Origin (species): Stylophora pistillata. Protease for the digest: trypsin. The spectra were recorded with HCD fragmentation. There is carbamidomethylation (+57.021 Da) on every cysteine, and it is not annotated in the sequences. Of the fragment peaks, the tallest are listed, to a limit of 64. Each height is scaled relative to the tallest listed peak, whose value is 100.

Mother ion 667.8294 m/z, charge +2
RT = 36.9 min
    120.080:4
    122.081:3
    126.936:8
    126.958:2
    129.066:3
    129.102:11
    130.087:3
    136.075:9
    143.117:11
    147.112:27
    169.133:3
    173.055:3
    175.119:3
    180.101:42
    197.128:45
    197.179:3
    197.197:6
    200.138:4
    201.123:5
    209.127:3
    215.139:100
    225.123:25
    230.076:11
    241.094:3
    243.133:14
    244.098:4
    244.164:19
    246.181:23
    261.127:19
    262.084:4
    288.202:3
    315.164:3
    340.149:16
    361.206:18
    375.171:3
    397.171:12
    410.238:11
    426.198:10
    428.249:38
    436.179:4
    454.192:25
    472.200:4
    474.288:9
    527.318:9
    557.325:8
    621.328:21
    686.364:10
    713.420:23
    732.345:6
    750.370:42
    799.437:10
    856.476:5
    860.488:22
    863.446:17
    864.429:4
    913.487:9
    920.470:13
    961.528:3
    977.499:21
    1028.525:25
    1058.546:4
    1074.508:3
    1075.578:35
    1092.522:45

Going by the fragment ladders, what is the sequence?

The precursor has m/z 667.8294 and charge 2+, which gives a neutral mass of 1333.644 Da.

y ions read from the C-terminal end; the starting point is water plus a proton (19.018):
y1 147.112: +128.094 = K
y2 246.181: +99.069 = V
y3 361.206: +115.025 = D
y4 474.288: +113.082 = L/I
y5 621.328: +147.040 = M(+15.99)
y6 750.370: +129.042 = E
y7 863.446: +113.076 = L/I
y8 920.470: +57.024 = G
y9 977.499: +57.029 = G
y10 1092.522: +115.023 = D
Step from the final y ion to the whole peptide (MH+): 242.13 = possibly E + L/I, or K + N

b series read N-terminus first; origin at a proton (1.007):
b2 243.133: +242.126 = possibly E + L/I, or K + N
b(n) 472.200: +229.067 = possibly D + N

What the steps support is [gap 242.126]DGGLEM(+15.99)LDVK; they leave the rest open. Leu and Ile weigh the same, so both are written L.

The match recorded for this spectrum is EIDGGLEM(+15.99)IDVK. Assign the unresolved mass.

242.126: EI, 242.127 by calculation
Its calculated mass is 1333.644 Da, and the precursor gives 1333.644.

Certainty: 99%
Marked peaks: 147.112 = y1 | 246.181 = y2 | 361.206 = y3 | 474.288 = y4 | 621.328 = y5 | 750.370 = y6 | 863.446 = y7 | 920.470 = y8 | 977.499 = y9 | 1092.522 = y10 | 243.133 = b2 | 472.200 = b5 | 129.102 = y1-H2O | 130.087 = y1-NH3 | 557.325 = y5-CH4SO | 732.345 = y6-H2O | 856.476 = y8-CH4SO | 1028.525 = y10-CH4SO | 1074.508 = y10-H2O | 225.123 = b2-H2O | 340.149 = b3-H2O | 397.171 = b4-H2O | 454.192 = b5-H2O | 215.139 = a2 | 173.055 = int DG | 230.076 = int DGG
Probable co-eluting peptide: IM(+15.99)NTFSVVPSPK (2+), giving 244.164 = y2 | 261.127 = b2 | 375.171 = b3 | 428.249 = y4 | 527.318 = y5 | 713.420 = y7 | 860.488 = y8 | 961.528 = y9 | 1075.578 = y10